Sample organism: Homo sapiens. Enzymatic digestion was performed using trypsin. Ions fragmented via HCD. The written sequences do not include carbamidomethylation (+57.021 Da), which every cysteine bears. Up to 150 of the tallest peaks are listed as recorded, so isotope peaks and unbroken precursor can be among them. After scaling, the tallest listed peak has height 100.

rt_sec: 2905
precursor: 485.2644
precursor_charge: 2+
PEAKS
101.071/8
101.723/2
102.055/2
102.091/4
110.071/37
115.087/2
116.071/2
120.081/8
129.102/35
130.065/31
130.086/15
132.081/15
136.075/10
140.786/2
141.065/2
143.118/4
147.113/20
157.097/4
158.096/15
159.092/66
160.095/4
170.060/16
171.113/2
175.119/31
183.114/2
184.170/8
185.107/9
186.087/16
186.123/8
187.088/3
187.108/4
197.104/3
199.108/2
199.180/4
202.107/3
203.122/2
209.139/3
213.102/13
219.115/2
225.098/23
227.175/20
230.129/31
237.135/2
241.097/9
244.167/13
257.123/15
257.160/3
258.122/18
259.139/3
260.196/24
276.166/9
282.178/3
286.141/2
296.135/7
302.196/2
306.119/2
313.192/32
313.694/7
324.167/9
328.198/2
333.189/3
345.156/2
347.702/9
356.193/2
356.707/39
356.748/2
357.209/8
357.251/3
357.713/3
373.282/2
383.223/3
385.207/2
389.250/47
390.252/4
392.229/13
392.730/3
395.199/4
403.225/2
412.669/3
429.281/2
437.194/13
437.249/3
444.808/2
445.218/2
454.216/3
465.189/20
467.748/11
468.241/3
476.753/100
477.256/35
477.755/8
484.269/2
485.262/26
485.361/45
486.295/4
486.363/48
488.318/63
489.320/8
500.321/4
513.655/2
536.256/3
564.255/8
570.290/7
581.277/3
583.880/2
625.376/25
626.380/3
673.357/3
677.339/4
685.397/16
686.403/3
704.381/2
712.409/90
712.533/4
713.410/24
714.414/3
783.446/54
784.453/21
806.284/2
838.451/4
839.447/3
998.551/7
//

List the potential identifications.
WASHVLTR (90%)

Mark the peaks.
precursor-17^2+ = 476.75 | y6 = 712.41 | immonium W = 159.09 | y4 = 488.32 | y7 = 783.45 | y3 = 389.25 | y6^2+ = 356.71 | immonium H = 110.07 | precursor-17^2+ isotope = 477.26 | y5^2+ = 313.19 | a2 = 230.13 | y1 = 175.12 | y5 = 625.38 | y6 isotope = 713.41 | int SH = 225.10 | y7 isotope = 784.45 | b2 = 258.12 | y7^2+ = 392.23 | y2 = 276.17 | int SHV = 324.17 | y6-18^2+ = 347.70 | y4 isotope = 489.32 | y6^2+ isotope = 357.21 | precursor-17^2+ 2nd isotope = 477.76 | int ASH = 296.14 | y5^2+ isotope = 313.69 | y3 isotope = 390.25 | immonium W isotope = 160.10 | int SHVL = 437.25 | y5 isotope = 626.38 | y7^2+ isotope = 392.73 | y7-18^2+ = 383.22 | b5 = 581.28 | int SH-28 = 197.10 | y2-17 = 259.14 | int HV-28 = 209.14 | y6 2nd isotope = 714.41 | y6^2+ 2nd isotope = 357.71 | b3 = 345.16 | int HV = 237.14